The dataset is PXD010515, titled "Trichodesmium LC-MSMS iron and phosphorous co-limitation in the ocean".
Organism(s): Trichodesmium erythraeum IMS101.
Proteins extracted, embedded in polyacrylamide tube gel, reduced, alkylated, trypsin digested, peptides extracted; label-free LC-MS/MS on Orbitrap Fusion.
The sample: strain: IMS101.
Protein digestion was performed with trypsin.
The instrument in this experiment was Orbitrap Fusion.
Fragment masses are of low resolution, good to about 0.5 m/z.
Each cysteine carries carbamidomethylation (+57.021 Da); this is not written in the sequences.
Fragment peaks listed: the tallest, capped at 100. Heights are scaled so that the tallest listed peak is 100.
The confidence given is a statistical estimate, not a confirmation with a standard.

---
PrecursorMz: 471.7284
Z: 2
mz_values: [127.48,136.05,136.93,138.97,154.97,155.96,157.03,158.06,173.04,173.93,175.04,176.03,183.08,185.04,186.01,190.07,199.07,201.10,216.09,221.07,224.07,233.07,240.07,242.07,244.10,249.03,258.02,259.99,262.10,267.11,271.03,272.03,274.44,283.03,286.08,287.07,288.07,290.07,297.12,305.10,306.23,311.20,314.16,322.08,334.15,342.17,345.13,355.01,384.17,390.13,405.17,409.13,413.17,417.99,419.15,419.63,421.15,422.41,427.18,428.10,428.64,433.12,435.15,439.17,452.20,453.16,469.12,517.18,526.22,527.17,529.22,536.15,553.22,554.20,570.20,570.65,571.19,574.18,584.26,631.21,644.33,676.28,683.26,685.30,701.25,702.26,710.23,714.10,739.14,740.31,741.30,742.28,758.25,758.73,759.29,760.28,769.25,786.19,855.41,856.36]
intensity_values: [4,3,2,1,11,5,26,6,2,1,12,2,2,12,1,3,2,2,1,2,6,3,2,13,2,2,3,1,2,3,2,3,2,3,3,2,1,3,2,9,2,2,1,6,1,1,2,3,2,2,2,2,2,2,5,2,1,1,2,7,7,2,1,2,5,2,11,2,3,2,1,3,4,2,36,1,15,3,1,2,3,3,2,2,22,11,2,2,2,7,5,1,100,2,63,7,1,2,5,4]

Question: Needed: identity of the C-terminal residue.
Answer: Arginine (R)

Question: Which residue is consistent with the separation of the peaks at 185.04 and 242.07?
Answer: Between the peaks lies a gap of 57.03, matching glycine (G), for which the residue mass is 57.02.

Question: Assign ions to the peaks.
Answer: y1 +R (175.04), y2 +F (322.08), y3 +F (469.12), y4 +T (570.20), y5 +M (701.25), y6 +G (758.25), y7 +P (855.41), y7++ (428.10), b2 +SP (185.04), b3 +G (242.07), y2-NH3 (305.10), y3-NH3 (452.20), y4-NH3 (553.22), b3-H2O (224.07), b4-H2O (355.01), a2 or y1-H2O (157.03), y3-NH3 iso1 (453.16), y4-NH3 iso1 (554.20), y5 iso1 (702.26)

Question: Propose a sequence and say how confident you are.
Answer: {"SPGMTFFR": "high, 99%"}

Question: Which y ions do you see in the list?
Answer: y1, y2, y3, y4, y5, y6 and y7.

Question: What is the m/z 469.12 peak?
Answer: At m/z 469.12 the ion is y3, which denotes the last 3 residues (FFR), charge 1+.

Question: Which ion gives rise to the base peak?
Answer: m/z: 758.25 | Ion: y6 | Description: the last 6 residues (GMTFFR), charge 1+